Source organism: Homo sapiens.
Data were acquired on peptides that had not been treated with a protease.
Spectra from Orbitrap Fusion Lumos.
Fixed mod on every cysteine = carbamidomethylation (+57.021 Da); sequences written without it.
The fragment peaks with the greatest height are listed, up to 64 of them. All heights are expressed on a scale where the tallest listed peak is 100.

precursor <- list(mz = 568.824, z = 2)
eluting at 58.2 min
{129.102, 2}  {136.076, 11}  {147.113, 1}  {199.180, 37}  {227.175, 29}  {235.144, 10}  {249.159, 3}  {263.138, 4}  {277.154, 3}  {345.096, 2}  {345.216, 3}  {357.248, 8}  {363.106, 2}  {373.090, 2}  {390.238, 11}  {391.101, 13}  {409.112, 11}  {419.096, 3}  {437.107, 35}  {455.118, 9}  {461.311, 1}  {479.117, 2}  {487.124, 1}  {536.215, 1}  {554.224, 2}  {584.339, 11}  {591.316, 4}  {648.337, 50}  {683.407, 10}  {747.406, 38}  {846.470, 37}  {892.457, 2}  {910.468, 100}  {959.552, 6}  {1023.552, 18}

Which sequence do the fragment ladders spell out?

Precursor m/z 568.824, charge 2+, neutral mass 1135.633 Da.

The y series goes from the C-terminus, and its starting value is water plus a proton (19.018):
y1 147.113: +128.095 = K
y3 357.248: +210.135 = a gap that fits L/I + P (order open)
y5 591.316: +234.068 = a gap that fits M(+15.99) + S (order open)
y6 648.337: +57.021 = G
y7 747.406: +99.069 = V
y8 910.468: +163.062 = Y
y9 1023.552: +113.084 = L/I
MH+ exceeds the last y ion by 113.09, corresponding to L/I

Take a proton (1.007) as the start and read the b series from the N-terminus:
b2 227.175: +226.168 = tentatively L/I + L/I
b3 390.238: +163.063 = Y

What the steps support is LLYVG[gap 234.068][gap 210.135]K; they leave the rest open. I and L are not distinguished.

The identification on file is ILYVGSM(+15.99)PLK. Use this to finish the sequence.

234.068 Da is SM(+15.99), whose residues add up to 234.067.
210.135 Da is PL, whose residues add up to 210.137.
Total: 1135.631 Da calculated, 1135.633 Da from the precursor.

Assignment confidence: confident
Fragment annotation:
y1 +K 147.113
y3 +PL 357.248
y5 +SM(+15.99) 591.316
y6 +G 648.337
y7 +V 747.406
y8 +Y 910.468
y9 +L 1023.552
b2 +IL 227.175
b3 +Y 390.238
y1-H2O 129.102
y6-CH4SO 584.339
y7-CH4SO 683.407
y8-CH4SO 846.470
y8-H2O 892.457
y9-CH4SO 959.552
a2 199.180
internal-YV-CO 235.144
internal-LY-CO 249.159
internal-YV 263.138
internal-LY 277.154
Y immonium 136.076